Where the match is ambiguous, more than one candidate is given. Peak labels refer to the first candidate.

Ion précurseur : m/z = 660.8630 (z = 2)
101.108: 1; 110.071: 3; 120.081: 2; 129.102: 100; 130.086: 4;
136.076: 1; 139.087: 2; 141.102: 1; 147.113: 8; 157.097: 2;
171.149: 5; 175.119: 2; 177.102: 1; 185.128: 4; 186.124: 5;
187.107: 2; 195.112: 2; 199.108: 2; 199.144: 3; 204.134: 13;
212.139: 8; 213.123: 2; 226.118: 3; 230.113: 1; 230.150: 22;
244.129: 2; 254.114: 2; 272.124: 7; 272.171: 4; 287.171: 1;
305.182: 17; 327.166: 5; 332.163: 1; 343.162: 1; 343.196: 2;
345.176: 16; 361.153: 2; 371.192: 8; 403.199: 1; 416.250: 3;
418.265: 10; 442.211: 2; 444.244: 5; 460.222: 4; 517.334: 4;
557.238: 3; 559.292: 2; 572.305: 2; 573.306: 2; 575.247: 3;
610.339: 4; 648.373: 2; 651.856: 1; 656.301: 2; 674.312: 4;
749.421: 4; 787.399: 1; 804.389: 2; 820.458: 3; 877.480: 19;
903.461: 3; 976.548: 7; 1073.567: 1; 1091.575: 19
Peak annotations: 147.113 [y1 +K], 204.134 [y2 +G], 305.182 [y3 +T], 418.265 [y4 +I], 517.334 [y5 +V], 648.373 [y6 +M], 749.421 [y7 +T], 820.458 [y8 +A], 877.480 [y9 +G], 976.548 [y10 +V], 1091.575 [y11 +D], 610.339 [y12²⁺ +K], 230.150 [b2 +TK], 345.176 [b3 +D], 444.244 [b4 +V], 572.305 [b6 +GA], 804.389 [b8 +TM], 903.461 [b9 +V], 129.102 [y1-H2O], 130.086 [y1-NH3], 186.124 [y2-H2O], 187.107 [y2-NH3], 287.171 [y3-H2O], 1073.567 [y11-H2O], 212.139 [b2-H2O], 213.123 [b2-NH3], 327.166 [b3-H2O], 416.250 [a4], 651.856 [parent-H2O²⁺], 157.097 [int. VG], 230.113 [int. GAT], 244.129 [int. KD], 272.124 [int. DVG], 332.163 [int. TMV], 343.162 [int. DVGA], 343.196 [int. KDV], 361.153 [int. GATM], 403.199 [int. ATMV], 101.108 [Imm-K]
Best match: TKDVGATMVITGK
Chance of being right: 99%
Monoisotopic mass: 1319.7119 Da; Mass error: -0.3 ppm; Protein: Membrane-associated protease 1 (RIL182_02785, C7GEE9); Location: 37-49; Protein's organism: Roseburia intestinalis; Precursor neutral mass: 1319.711 Da

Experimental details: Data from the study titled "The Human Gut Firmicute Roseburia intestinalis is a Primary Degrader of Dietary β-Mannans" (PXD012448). The material is from Roseburia intestinalis L1-82. The sample: strain: L1-82; genome: PRJNA30005; medium: YCFA with 0.5% glucose; time: mid-exponential phase. The enzyme used for digestion was trypsin. Acquisition: HCD on Q Exactive.